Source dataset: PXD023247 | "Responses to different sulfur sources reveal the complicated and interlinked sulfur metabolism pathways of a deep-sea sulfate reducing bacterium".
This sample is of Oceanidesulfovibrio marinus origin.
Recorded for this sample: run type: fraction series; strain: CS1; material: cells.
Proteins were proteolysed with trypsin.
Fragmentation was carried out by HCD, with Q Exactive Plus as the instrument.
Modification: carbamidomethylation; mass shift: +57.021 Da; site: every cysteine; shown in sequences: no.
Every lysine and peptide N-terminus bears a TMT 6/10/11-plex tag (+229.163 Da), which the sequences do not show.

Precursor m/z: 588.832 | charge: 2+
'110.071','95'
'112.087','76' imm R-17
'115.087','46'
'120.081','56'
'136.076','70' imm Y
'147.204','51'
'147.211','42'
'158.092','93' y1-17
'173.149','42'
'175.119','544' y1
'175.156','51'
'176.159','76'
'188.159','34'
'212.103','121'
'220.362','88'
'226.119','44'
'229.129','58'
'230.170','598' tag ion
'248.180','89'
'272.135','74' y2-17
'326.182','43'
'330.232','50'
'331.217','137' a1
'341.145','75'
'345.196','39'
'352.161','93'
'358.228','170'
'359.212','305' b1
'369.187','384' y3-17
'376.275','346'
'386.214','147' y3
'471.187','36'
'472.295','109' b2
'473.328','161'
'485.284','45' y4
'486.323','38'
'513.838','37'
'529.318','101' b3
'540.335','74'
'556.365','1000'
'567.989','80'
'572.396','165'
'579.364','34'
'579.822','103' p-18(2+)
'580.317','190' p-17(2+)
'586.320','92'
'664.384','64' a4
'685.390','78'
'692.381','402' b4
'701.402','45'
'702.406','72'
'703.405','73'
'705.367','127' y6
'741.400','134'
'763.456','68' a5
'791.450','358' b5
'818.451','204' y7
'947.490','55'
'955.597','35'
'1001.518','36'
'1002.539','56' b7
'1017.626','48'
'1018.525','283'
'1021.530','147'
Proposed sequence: ELGYVPNR 99%
PTMs: only the fixed ones | Formula: C50[13C]4H86N13[15N]O15 | Backbone bonds with an ion: 6 of 7 | Order not fixed by the main ion series: P6-N7